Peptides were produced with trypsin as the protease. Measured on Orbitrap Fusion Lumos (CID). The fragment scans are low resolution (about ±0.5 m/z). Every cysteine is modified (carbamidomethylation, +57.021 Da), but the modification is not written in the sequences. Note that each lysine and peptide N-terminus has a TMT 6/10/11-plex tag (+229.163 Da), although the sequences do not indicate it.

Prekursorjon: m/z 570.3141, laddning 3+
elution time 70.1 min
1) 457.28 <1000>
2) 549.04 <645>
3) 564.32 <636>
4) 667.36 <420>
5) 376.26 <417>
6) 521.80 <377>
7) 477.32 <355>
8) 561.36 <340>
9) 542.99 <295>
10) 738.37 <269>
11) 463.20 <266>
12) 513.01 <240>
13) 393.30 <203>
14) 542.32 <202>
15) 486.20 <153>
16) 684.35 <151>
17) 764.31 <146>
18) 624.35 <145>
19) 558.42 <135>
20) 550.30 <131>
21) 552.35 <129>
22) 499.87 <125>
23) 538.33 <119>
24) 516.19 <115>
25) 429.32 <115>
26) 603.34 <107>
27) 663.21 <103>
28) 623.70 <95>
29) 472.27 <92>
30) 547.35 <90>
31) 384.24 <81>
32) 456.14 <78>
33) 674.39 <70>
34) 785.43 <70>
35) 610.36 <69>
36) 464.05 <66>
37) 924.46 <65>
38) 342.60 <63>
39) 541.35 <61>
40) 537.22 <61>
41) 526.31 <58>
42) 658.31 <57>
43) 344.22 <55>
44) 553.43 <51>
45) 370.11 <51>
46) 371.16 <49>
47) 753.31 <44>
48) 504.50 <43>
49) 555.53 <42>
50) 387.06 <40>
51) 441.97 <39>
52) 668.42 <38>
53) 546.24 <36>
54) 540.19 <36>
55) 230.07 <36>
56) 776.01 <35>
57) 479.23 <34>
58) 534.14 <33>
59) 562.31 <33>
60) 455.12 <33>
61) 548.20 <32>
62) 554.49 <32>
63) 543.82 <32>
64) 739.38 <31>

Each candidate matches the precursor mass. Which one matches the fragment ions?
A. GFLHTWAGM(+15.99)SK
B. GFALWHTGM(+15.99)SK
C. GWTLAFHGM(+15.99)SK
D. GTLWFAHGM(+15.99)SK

Answer: A, GFLHTWAGM(+15.99)SK. Counting the matched b and y ions gives 17 for A, 9 for B, 7 for C and 7 for D.

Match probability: 0.99
Labelled peaks: y1 at 376.26, b5-18^2 at 384.24, b5^2 at 393.30, y2 or y6^2 at 463.20, b6-18^2 at 477.32, b6^2 at 486.20, b7-18^2 or y7^2 at 513.01, b7^2 at 521.80, b3 at 547.35, b3 isotope at 548.20, b8^2 at 550.30, precursor-18^3 at 564.32, y3 at 610.36, b9^2 at 623.70, y4 at 667.36, y4 isotope at 668.42, b4 at 684.35, y5 at 738.37, y5 isotope at 739.38, b5 at 785.43, y6 at 924.46